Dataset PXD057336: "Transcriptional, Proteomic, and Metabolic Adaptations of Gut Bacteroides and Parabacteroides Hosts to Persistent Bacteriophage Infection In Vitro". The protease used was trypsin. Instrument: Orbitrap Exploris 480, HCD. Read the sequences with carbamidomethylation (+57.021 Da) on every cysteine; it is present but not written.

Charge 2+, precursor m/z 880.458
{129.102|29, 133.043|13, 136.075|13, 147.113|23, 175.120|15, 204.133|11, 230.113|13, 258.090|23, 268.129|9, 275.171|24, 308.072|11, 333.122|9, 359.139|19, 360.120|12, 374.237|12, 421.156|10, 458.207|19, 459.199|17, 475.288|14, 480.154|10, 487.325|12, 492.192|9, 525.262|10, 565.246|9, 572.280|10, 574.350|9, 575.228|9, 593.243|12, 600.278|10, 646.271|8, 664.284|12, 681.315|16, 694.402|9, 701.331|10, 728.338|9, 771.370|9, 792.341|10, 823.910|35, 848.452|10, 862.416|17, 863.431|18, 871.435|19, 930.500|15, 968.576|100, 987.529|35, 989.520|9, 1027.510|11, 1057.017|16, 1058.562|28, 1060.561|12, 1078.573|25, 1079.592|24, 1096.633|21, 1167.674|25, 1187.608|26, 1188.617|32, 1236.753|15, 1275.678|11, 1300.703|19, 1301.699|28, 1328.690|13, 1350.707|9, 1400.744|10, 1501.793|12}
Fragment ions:
ion	m/z
y1	147.11
y2	204.13
y3	275.17
y4	374.24
y5	487.33
y10	968.58
y11	1096.63
y12	1167.67
b3	333.12
b4	480.15
b5	593.24
b6	664.28
b7	792.34
y1-H2O	129.10
y11-NH3	1079.59
b5-H2O	575.23
b6-CH4SO	600.28
b6-H2O	646.27
b7-CH4SO	728.34
a5	565.25
precursor-CH4SO++	848.45
internal-CM[Oxidation]L	421.16
internal-ACM[Oxidation]L	492.19
imm. C(cam)	133.04
Call: TACM[Oxidation]LAQPGDVILVAGK (near certain, 99%)
Modifications: oxidation on M4
Calculated monoisotopic mass: 1758.9008 Da
Share of listed intensity explained: 39%
Cleavages seen: 10 of 16
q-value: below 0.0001
Source protein: UDP-N-acetylmuramoyl-L-alanyl-D-glutamate--2,6-diaminopimelate ligase (murE, A0A6N2X3C4)
Residues: 440-456
Organism: Bacteroides intestinalis